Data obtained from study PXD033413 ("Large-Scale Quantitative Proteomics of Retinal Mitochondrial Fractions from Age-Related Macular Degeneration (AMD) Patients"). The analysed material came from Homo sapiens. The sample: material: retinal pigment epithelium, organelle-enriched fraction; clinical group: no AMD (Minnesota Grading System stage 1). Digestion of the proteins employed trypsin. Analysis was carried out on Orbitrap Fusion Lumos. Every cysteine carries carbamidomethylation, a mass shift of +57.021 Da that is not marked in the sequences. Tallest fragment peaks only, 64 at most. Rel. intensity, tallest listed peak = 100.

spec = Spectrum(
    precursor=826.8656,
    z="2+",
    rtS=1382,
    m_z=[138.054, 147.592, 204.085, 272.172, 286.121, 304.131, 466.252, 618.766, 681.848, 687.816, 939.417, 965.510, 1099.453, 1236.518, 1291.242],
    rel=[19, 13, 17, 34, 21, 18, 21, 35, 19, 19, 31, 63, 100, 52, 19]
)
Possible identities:
* MATLHCQESEGHPR: 90%
Chemical formula: C66H105N23O23S2
Theoretical neutral mass: 1651.7195 Da
Mass error: -1.7 ppm
Intensity explained: 65%
Protein match: Junctional adhesion molecule C (JAM3, Q9BX67)
Location: 155-168
Organism: Homo sapiens
Interpreted peaks:
272.172  y2
466.252  y4
939.417  y8
1099.453  y9
1236.518  y10
618.766  y10++
304.131  b3
286.121  b3-H2O